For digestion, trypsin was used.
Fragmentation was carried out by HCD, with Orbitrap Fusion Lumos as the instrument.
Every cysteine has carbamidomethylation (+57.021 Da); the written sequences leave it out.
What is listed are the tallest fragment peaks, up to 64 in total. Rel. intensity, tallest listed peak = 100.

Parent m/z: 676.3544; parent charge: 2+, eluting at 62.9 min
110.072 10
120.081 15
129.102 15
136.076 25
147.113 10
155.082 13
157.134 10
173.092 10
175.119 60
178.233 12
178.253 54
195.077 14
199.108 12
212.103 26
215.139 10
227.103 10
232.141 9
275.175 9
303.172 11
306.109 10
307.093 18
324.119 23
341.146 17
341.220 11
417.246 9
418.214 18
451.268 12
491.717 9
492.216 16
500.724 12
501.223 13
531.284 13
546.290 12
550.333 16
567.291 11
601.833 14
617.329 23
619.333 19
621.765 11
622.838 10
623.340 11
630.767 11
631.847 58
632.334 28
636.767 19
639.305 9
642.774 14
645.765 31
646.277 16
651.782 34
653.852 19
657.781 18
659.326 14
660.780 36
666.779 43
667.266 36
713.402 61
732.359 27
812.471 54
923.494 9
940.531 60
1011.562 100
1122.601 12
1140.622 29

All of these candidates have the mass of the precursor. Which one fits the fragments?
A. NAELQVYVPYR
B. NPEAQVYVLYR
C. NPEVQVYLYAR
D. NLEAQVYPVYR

B
Matched b and y ions per candidate: 2 for A, 12 for B, 6 for C and 2 for D.

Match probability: 99%
Explained peaks: 136.076 is Imm-Y, 175.119 is y1, 195.077 is b2-NH3, 212.103 is b2, 324.119 is b3-NH3, 341.146 is b3, 451.268 is y3, 550.333 is y4, 619.333 is y10 2+, 639.305 is b6, 713.402 is y5, 812.471 is y6, 923.494 is y7-NH3, 940.531 is y7, 1011.562 is y8, 1122.601 is y9-H2O, 1140.622 is y9